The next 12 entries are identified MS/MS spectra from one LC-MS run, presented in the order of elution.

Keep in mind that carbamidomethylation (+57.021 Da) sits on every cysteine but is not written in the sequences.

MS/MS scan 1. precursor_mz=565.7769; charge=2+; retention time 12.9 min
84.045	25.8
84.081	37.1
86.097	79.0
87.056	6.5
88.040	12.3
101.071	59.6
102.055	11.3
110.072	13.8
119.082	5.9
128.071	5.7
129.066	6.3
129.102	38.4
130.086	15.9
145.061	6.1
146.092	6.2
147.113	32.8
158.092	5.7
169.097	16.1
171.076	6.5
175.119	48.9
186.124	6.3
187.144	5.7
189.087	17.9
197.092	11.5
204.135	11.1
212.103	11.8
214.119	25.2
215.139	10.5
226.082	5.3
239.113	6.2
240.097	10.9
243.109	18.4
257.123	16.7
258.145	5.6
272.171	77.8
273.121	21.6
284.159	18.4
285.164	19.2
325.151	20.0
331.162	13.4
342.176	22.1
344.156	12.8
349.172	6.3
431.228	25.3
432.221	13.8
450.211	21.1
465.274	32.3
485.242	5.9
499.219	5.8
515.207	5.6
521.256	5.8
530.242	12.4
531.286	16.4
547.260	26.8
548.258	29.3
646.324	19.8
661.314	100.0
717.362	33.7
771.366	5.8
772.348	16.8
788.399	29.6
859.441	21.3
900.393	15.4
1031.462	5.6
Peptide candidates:
1. VNQQPNTSDK - 0.99
Mods: none
Precursor error: +2.5 ppm
Residues the ladder does not order: P5-T7, S8-D9
Peak labels:
  84.045 imm. Q-17
  84.081 imm. K-17
  87.056 imm. N
  88.040 imm. D
  101.071 imm. Q
  129.102 y1-18
  130.086 y1-17
  147.113 y1
  186.124 a2
  197.092 b2-17
  214.119 b2
  325.151 b3-17
  331.162 y6(2+)
  342.176 b3
  349.172 y3
  515.207 internal PNTSD
  661.314 y6
  771.366 y7-18
  772.348 y7-17
  900.393 y8-17
  1031.462 y9

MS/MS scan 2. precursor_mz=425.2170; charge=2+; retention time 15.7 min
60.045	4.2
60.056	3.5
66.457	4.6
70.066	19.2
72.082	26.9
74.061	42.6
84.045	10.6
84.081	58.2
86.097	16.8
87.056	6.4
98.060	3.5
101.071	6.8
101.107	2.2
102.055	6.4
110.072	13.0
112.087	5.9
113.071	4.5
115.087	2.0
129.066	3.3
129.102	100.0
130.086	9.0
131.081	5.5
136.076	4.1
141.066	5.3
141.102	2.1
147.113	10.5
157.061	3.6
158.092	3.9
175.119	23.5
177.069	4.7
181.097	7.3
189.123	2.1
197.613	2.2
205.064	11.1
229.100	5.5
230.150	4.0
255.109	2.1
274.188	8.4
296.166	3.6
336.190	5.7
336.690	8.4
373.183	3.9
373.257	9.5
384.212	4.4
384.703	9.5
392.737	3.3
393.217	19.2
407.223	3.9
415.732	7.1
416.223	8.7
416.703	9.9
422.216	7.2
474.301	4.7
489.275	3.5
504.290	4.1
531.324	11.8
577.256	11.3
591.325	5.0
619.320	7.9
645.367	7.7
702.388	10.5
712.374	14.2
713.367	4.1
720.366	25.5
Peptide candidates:
1. M(+15.99)GNGTVVR - 0.99
Mods: oxidation on M1
Precursor error: +2.4 ppm
Residues the ladder does not order: none
Peak labels:
  72.082 imm. V
  74.061 imm. T
  87.056 imm. N
  112.087 imm. R-17
  141.066 b2-64
  158.092 y1-17
  175.119 y1
  177.069 a2
  205.064 b2
  255.109 b3-64
  274.188 y2
  373.257 y3
  393.217 p-64(2+)
  416.703 p-17(2+)
  474.301 y4
  531.324 y5
  645.367 y6
  702.388 y7

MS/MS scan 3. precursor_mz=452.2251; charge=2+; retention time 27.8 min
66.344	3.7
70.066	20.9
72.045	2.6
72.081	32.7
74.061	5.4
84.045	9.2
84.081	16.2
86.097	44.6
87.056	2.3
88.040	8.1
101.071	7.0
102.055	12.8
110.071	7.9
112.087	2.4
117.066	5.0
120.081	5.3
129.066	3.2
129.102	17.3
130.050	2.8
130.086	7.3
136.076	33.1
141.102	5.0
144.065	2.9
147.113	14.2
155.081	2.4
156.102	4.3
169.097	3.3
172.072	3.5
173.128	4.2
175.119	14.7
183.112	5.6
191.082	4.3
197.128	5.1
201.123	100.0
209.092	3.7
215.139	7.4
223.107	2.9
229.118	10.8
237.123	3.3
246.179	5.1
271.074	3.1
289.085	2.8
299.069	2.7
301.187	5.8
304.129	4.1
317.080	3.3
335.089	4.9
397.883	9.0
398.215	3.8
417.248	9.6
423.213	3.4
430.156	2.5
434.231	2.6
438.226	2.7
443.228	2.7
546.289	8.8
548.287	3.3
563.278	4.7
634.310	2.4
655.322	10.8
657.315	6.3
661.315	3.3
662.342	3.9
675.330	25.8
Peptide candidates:
1. DIEEGNVK - 0.98
Mods: none
Precursor error: +1.2 ppm
Residues the ladder does not order: D1-I2, G5-N6
Peak labels:
  72.081 imm. V
  84.045 imm. E-18
  84.081 imm. K-17
  86.097 imm. L/I
  87.056 imm. N
  88.040 a1
  102.055 imm. E
  129.102 y1-18
  130.086 y1-17
  147.113 y1
  172.072 internal GN
  201.123 a2
  229.118 b2
  246.179 y2
  417.248 y4
  430.156 internal EEGN
  546.289 y5
  657.315 y6-18
  675.330 y6

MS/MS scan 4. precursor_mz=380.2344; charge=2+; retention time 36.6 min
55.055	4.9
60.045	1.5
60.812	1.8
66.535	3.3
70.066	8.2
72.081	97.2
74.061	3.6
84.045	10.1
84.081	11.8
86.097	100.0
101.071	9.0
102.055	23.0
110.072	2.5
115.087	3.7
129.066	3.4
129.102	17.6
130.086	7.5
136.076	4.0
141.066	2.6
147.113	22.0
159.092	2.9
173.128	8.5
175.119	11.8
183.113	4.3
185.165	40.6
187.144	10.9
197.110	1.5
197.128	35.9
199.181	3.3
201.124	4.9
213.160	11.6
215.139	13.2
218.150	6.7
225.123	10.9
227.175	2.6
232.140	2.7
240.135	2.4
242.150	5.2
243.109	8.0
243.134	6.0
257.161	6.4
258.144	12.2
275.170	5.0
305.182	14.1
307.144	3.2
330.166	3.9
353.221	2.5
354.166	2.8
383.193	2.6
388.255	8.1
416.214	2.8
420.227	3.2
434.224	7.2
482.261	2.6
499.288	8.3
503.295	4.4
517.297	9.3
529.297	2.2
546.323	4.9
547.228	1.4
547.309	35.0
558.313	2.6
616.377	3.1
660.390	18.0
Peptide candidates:
1. VLLESAK - 0.99
Mods: none
Precursor error: +0.6 ppm
Residues the ladder does not order: none
Peak labels:
  60.045 imm. S
  72.081 imm. V
  84.045 imm. E-18
  84.081 imm. K-17
  86.097 imm. L/I
  102.055 imm. E
  129.102 y1-18
  130.086 y1-17
  147.113 y1
  185.165 a2
  199.181 internal LL-28
  201.124 y2-17
  213.160 b2
  215.139 internal LE-28
  218.150 y2
  225.123 internal LE-18
  227.175 internal LL
  243.134 internal LE
  305.182 y3
  330.166 internal LES
  416.214 y4-18
  434.224 y4
  529.297 y5-18
  547.309 y5
  660.390 y6

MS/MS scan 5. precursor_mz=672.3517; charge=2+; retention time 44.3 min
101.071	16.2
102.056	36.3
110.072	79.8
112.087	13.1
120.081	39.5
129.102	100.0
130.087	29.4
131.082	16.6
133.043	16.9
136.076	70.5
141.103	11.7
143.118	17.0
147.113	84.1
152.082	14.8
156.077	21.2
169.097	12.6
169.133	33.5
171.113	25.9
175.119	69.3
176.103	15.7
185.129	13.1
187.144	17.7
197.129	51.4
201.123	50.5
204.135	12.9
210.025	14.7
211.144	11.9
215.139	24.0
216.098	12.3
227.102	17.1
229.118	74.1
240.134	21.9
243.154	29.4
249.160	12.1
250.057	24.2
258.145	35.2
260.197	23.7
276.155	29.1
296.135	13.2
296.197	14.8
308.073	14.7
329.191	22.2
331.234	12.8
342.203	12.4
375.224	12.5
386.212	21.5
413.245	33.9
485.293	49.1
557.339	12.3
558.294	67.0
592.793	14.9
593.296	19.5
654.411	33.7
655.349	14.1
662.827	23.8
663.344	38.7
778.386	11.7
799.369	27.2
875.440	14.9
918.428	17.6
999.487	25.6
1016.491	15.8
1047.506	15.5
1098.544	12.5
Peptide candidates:
1. VEVSLSEDRGPR - 0.90
Mods: none
Precursor error: +3.5 ppm
Residues the ladder does not order: V1-E2, V3-D8, G10-P11
Peak labels:
  102.056 imm. E
  112.087 imm. R-17
  175.119 y1
  201.123 a2
  229.118 b2
  329.191 y3
  485.293 y4
  558.294 y10(2+)
  663.344 p-18(2+)
  799.369 y7-17
  999.487 y9-17
  1098.544 y10-17

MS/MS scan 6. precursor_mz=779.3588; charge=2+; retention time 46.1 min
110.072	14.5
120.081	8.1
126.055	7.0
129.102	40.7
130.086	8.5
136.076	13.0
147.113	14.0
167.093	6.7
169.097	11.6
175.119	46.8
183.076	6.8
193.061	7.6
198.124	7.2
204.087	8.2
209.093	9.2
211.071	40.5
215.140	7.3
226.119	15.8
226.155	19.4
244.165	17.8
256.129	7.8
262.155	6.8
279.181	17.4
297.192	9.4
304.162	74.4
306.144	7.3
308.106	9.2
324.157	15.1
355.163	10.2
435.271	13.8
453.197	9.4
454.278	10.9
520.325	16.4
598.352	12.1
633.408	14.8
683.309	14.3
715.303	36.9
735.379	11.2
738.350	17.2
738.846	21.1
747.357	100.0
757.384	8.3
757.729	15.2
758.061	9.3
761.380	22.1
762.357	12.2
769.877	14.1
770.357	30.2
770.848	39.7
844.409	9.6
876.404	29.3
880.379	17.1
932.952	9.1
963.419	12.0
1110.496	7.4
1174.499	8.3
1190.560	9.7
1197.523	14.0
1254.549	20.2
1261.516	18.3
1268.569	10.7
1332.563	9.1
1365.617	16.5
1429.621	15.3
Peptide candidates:
1. KPASFM(+15.99)TSICDER - 0.99
Mods: oxidation on M6
Precursor error: +4.3 ppm
Residues the ladder does not order: S4-M6, T7-D11
Peak labels:
  120.081 imm. F
  175.119 y1
  226.155 b2
  256.129 internal PAS
  279.181 b3-18
  297.192 b3
  304.162 y2
  306.144 internal ASF
  683.309 y12-64(2+)
  715.303 y12(2+)
  747.357 p-64(2+)
  762.357 b7-17
  770.357 p-18(2+)
  770.848 p-17(2+)
  880.379 y7
  963.419 y8-64
  1197.523 y10-64
  1254.549 b11
  1261.516 y10
  1332.563 y11
  1365.617 y12-64
  1429.621 y12

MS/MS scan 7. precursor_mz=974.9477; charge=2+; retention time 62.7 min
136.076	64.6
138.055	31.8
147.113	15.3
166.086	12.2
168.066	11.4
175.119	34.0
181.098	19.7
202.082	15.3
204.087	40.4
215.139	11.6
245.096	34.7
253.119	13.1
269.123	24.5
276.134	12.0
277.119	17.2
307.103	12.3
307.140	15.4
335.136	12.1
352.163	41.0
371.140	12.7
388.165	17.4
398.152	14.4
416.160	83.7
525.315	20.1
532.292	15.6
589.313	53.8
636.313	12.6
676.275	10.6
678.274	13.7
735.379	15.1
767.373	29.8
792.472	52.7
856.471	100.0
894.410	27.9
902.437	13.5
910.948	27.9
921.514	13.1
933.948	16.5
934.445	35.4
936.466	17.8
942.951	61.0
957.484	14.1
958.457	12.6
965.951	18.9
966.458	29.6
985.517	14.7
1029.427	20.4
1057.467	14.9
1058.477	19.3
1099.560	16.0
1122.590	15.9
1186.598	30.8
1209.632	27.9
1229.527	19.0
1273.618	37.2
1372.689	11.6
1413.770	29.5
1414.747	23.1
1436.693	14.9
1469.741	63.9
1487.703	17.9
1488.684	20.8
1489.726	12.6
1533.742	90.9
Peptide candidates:
1. M(+15.99)PGNPYSSNEPGIGPLM(+15.99)R - 0.99
Mods: oxidation on M1 and oxidation on M17
Precursor error: -0.5 ppm
Residues the ladder does not order: M1-P2, G3-N4, P11-I13, P15-M17
Peak labels:
  136.076 imm. Y
  175.119 y1
  181.098 b2-64
  245.096 b2
  269.123 internal PGN
  352.163 b4-64
  388.165 a4
  398.152 b4-18
  416.160 b4
  525.315 y5-64
  532.292 y4
  589.313 y5
  676.275 b6
  678.274 internal PYSSNE
  735.379 y14-64(2+)
  767.373 y14(2+)
  792.472 y8-64
  856.471 y8
  921.514 y9-64
  942.951 p-64(2+)
  965.951 p-18(2+)
  966.458 p-18(2+) iso1
  985.517 y9
  1029.427 b10-64
  1099.560 y10
  1122.590 y11-64
  1186.598 y11
  1209.632 y12-64
  1273.618 y12
  1372.689 y13-64
  1436.693 y13
  1469.741 y14-64
  1533.742 y14

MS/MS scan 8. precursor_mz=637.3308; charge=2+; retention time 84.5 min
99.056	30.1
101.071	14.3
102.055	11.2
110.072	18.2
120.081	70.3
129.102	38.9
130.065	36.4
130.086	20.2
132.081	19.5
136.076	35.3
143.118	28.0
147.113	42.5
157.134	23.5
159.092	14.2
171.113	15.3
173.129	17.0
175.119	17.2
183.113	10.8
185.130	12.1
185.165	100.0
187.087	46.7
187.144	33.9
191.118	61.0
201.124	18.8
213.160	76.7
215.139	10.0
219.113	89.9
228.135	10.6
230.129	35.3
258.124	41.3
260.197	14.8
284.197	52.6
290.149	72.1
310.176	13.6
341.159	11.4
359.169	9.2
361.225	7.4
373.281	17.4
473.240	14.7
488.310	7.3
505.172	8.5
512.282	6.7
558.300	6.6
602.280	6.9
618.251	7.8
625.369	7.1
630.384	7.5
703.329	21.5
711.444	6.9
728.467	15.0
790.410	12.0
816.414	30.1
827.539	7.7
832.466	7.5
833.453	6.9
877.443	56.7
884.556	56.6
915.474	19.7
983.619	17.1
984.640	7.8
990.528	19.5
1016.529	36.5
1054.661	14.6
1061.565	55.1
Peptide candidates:
1. AWTVLTEYYK - 0.99
Mods: none
Precursor error: +6.3 ppm
Residues the ladder does not order: A1-W2
Peak labels:
  102.055 imm. E
  129.102 y1-18
  130.086 y1-17
  136.076 imm. Y
  147.113 y1
  159.092 imm. W
  230.129 a2
  258.124 b2
  310.176 y2
  341.159 b3-18
  359.169 b3
  473.240 y3
  602.280 y4
  703.329 y5
  816.414 y6
  915.474 y7
  1016.529 y8
Probable second peptide in the scan: IVAISCAADILK, charge 2, m/z 637.36; its peaks: b2 213.160, y2 260.197, b3 284.197, y3 373.281, y4 488.310, y6 630.384, y7 790.410, y8 877.443, y9 990.528, y10 1061.565

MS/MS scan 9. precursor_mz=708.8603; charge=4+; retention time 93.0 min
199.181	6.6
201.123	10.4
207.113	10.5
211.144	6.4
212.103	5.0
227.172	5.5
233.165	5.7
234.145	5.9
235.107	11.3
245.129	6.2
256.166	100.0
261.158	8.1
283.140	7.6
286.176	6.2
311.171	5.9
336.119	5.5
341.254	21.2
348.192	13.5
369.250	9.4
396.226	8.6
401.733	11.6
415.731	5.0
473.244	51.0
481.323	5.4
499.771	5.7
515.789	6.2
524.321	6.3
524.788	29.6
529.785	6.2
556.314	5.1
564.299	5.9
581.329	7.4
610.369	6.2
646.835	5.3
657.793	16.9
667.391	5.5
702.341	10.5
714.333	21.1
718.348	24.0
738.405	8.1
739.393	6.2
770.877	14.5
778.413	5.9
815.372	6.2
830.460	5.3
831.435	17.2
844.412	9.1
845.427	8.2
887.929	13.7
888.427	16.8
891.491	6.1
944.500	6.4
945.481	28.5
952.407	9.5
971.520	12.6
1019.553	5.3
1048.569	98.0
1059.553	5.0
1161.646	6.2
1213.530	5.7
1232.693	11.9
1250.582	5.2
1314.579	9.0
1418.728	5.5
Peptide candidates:
1. RKPVEGYDISFLITNFHTEQM(+15.99)YK - 0.99
Mods: oxidation on M21
Precursor error: +5.9 ppm
Residues the ladder does not order: R1-V4, N15-K23
Peak labels:
  336.119 internal GYD
  348.192 internal ISF
  415.731 b7(2+)
  473.244 b8(2+)
  481.323 b4
  529.785 b9(2+)
  564.299 b10-18(2+)
  610.369 b5
  646.835 b11(2+)
  657.793 y10(2+)
  667.391 b6
  714.333 y11(2+)
  770.877 y12(2+)
  830.460 b7
  844.412 y13(2+)
  887.929 y14(2+)
  888.427 y7-64
  945.481 b8
  1213.530 y9
  1250.582 y10-64
  1314.579 y10
Probable second peptide in the scan: ALPGQLKPFETLLSQNQGGK, charge 3, m/z 709.39; its peaks: y3 261.158, y7 718.348, y8 831.435, y13 1418.728

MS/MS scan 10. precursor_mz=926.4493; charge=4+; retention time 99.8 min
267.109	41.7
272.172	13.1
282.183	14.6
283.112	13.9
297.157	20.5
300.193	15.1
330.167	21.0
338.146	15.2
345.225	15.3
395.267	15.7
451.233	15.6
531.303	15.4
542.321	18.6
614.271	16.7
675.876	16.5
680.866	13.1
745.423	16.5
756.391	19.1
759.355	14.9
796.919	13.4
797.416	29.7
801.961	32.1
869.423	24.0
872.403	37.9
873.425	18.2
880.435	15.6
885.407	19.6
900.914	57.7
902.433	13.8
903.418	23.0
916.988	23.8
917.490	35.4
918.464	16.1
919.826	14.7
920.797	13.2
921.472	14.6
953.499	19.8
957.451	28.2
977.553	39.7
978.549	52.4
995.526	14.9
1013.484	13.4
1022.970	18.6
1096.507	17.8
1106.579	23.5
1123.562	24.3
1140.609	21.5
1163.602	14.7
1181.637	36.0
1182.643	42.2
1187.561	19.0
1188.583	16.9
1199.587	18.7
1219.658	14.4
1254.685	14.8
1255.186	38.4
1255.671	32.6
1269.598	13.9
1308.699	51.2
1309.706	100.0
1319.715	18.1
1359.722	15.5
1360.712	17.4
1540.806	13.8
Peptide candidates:
1. IAGTNAEVM(+15.99)PAQWEFQIGPCEGISM(+15.99)GDHLWVAR - 0.90
Mods: oxidation on M9 and oxidation on M25
Precursor error: +16.6 ppm
Residues the ladder does not order: I1-V8, P10-Q12, W13-Q16, P19-I23, S24-M25, G26-L29, V31-R33
Peak labels:
  345.225 y3
  531.303 y4
  756.391 b8
  872.403 y15(2+)
  885.407 b9-18
  900.914 y16(2+)
  903.418 b9
  953.499 y8
  957.451 y17(2+)
  1123.562 y10-64
  1187.561 y10
  1199.587 b12

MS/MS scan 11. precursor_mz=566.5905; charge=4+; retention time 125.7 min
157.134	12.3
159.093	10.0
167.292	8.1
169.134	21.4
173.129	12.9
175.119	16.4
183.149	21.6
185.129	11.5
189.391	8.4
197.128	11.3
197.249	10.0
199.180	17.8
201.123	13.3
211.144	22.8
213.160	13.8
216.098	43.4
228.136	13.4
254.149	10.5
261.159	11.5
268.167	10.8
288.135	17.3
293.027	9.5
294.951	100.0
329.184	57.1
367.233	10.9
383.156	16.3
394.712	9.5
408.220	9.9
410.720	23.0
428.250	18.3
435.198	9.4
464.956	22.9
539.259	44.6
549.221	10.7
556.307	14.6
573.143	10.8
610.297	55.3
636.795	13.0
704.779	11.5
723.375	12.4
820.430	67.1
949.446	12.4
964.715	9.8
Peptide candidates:
1. SQLVQPVGPLVVLLPLAGGYSR - 0.90
Mods: none
Precursor error: +10.1 ppm
Residues the ladder does not order: S1-Q2, P6-L14, G18-S21
Peak labels:
  157.134 internal LA-28
  169.134 internal PV-28
  175.119 y1
  183.149 internal PL-28
  185.129 internal LA
  197.128 internal PV
  211.144 internal PL
  213.160 internal LV
  216.098 b2
  228.136 internal VQ
  254.149 internal PVG
  268.167 internal GPL
  329.184 b3
  367.233 internal VGPL
  410.720 y8(2+)
  428.250 b4
  539.259 y5
  556.307 b5
  610.297 y6
  723.375 y7
  820.430 y8

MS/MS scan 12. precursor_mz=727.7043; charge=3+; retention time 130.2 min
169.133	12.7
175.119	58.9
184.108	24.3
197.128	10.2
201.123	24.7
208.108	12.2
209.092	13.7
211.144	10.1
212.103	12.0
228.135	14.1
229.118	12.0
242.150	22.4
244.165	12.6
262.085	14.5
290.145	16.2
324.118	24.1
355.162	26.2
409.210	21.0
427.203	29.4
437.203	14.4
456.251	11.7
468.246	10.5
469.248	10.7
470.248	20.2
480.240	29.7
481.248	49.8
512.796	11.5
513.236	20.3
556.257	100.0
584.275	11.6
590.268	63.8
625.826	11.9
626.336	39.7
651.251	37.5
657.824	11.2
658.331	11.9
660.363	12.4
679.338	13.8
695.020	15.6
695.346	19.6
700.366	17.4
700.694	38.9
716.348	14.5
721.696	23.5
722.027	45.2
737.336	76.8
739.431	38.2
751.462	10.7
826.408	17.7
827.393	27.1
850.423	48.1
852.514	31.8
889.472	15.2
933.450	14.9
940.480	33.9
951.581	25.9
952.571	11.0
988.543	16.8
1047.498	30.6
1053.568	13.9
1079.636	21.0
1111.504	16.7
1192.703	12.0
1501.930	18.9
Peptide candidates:
1. QPDLFKDIINM(+15.99)LFYHDR - 0.90
Mods: oxidation on M11
Precursor error: +8.5 ppm
Residues the ladder does not order: Q1-I9, N10-M11
Peak labels:
  175.119 y1
  201.123 internal DL-28
  208.108 b2-18
  209.092 b2-17
  228.135 internal IN
  229.118 internal DL
  262.085 internal NM(+15.99)
  290.145 y2
  324.118 b3-17
  427.203 y3
  437.203 b4-17
  470.248 b8-18(2+)
  556.257 y8(2+)
  584.275 b5-17
  590.268 y4
  657.824 b11-17(2+)
  658.331 b11-17(2+) iso1
  721.696 p-18(3+)
  722.027 p-17(3+)
  737.336 y5
  826.408 b7-18
  827.393 b7-17
  850.423 y6
  940.480 b8-17
  1047.498 y8-64
  1053.568 b9-17
  1111.504 y8

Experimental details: Organism of origin: Homo sapiens. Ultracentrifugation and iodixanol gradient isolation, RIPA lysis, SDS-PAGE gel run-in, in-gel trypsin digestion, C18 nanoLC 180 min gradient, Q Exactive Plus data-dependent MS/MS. The digesting enzyme was trypsin. MS/MS on Q Exactive Plus, fragmentation by HCD.